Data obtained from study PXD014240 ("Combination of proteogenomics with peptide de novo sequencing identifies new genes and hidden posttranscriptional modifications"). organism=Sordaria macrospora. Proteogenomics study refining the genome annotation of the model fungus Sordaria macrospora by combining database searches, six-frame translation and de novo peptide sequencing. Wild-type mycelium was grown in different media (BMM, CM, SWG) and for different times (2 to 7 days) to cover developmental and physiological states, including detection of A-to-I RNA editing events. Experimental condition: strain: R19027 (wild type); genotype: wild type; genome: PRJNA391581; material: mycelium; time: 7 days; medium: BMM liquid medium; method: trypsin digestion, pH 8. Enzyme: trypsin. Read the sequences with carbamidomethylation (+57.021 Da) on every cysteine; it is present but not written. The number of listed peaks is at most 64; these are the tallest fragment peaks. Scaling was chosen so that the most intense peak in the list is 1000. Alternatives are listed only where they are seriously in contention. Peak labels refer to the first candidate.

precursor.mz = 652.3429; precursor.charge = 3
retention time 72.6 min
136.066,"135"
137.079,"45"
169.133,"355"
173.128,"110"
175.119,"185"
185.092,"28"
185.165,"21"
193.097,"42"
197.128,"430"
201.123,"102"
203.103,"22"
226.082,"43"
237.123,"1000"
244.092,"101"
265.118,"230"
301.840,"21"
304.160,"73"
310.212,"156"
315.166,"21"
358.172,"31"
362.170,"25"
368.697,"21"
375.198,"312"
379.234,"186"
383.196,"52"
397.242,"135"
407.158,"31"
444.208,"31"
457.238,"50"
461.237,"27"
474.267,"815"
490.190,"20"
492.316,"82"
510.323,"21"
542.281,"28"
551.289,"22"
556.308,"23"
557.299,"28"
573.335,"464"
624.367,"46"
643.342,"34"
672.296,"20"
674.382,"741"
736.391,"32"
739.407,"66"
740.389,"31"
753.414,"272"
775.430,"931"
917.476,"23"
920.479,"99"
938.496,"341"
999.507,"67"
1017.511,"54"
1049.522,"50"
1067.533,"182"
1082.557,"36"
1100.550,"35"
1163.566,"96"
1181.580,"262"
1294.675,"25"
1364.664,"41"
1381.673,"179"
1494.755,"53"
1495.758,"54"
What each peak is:
- 175.119: y1
- 304.160: y2
- 375.198: y3
- 474.267: y4
- 573.335: y5
- 674.382: y6
- 775.430: y7
- 938.496: y8
- 1067.533: y9
- 1181.580: y10
- 1294.675: y11
- 265.118: b2
- 362.170: b3
- 461.237: b4
- 1017.511: b9
- 358.172: y3-NH3
- 457.238: y4-NH3
- 920.479: y8-H2O
- 1049.522: y9-H2O
- 556.308: b5-H2O
- 643.342: b6-H2O
- 999.507: b9-H2O
- 1163.566: b10-NH3
- 1364.664: b12-H2O
- 237.123: a2
- 169.133: int PV-CO
- 173.128: int IS-CO
- 185.092: int TT-H2O
- 197.128: int PV
- 201.123: int IS
- 203.103: int TT
- 226.082: int NE-H2O
- 244.092: int NE
- 310.212: int PVI
- 315.166: int SIN
- 397.242: int PVIS
- 407.158: int NEY
- 444.208: int SINE
- 624.367: int PVISIN
Candidates:
1. TYPVISINEYTTVVAER (confident)
Calculated mass: 1954.0048 Da; Precursor mass error: +1.1 ppm; Explained intensity: 84%; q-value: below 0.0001; Protein: ubiquitinyl hydrolase 1 (SMACR_02643, A0A8S9A397); Precursor neutral mass: 1954.007 Da